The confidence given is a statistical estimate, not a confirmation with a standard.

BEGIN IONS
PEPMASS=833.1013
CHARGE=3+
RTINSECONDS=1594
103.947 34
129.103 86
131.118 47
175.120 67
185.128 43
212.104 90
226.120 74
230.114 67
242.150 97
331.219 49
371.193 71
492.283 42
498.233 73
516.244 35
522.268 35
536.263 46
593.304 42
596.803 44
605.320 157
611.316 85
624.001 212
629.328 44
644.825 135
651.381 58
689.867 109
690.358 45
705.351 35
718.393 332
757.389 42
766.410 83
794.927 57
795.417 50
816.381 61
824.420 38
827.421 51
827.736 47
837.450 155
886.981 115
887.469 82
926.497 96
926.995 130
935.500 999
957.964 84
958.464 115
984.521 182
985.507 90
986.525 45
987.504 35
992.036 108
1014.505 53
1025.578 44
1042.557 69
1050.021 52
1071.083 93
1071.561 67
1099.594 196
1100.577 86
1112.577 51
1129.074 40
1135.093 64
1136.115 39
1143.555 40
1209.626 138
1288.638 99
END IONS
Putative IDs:
- LQEIKKDGSSSDPQFADYLLSR, 90%
Chemical formula: C109H173N29O38; Theoretical neutral mass: 2496.2496 Da; Backbone bonds with an ion: 9 of 21; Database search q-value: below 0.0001; Source protein: 4Fe4S-binding SPASM domain protein (DEACI_2036, A0A8S0WGU8); Protein's organism: Acididesulfobacillus acetoxydans; Residues whose order the peaks leave open: L1-Q2, I4-D12, Y18-S21
Peak annotations: 175.120 y1 | 651.381 y5 | 766.410 y6 | 837.450 y7 | 984.521 y8 | 1112.577 y9 | 1209.626 y10 | 605.320 y10++ | 242.150 b2 | 371.193 b3 | 1288.638 b12 | 644.825 b12++ | 757.389 b14++ | 596.803 y10-NH3++ | 827.421 precursor-NH3+++

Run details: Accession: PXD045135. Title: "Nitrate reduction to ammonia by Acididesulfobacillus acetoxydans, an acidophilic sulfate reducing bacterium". Species sampled: Acididesulfobacillus acetoxydans. Experimental condition: strain: DSM 29876; material: cells; medium: anoxic basal medium with glycerol and yeast extract; time: mid-exponential phase; treatment: nitrate as electron acceptor (20 mM nitrate). Digest: trypsin. Fragmentation by HCD; spectra measured on Orbitrap Exploris 480.